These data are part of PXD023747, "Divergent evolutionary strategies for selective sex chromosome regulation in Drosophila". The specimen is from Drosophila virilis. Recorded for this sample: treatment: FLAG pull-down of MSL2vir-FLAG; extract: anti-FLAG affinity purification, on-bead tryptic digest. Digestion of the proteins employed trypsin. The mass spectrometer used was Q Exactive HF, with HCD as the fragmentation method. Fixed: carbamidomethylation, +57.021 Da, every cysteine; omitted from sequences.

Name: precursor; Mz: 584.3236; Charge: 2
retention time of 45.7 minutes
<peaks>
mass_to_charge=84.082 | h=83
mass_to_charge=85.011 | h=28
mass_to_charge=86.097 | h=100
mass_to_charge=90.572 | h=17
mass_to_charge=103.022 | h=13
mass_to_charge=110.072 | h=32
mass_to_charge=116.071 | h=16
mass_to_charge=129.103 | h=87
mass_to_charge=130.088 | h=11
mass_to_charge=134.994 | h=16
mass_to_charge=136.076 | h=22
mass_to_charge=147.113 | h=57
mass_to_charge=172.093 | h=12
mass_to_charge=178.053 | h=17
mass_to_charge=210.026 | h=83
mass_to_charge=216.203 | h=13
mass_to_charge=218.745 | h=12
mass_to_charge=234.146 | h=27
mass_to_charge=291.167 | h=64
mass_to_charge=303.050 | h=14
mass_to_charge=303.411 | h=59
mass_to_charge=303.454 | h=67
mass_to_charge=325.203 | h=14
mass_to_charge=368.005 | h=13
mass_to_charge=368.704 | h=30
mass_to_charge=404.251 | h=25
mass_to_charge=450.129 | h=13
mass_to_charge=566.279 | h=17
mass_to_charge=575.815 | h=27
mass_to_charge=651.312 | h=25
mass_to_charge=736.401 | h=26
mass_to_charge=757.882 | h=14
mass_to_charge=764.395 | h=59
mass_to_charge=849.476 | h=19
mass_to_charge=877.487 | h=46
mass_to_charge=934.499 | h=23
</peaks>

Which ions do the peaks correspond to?
147.113 -> y1+ +K | 234.146 -> y2+ +S | 291.167 -> y3+ +G | 404.251 -> y4+ +L | 651.312 -> b6+ | 764.395 -> b7+ +I | 877.487 -> b8+ +L | 934.499 -> b9+ +G | 129.103 -> y1-H2O+ | 130.088 -> y1-NH3+ | 736.401 -> a7+ | 575.815 -> prec-NH3++ | 84.082 -> imm K-NH3 | 86.097 -> imm L/I | 110.072 -> imm H

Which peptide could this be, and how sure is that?
RHWGGGILGSK
Est. probability: 99%
Next best: none close

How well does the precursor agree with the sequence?
Calc. m/z 584.3227, error +1.5 ppm.

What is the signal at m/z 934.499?
At m/z 934.499 the ion is b9+, which denotes the first 9 residues (RHWGGGILG), charge 1+.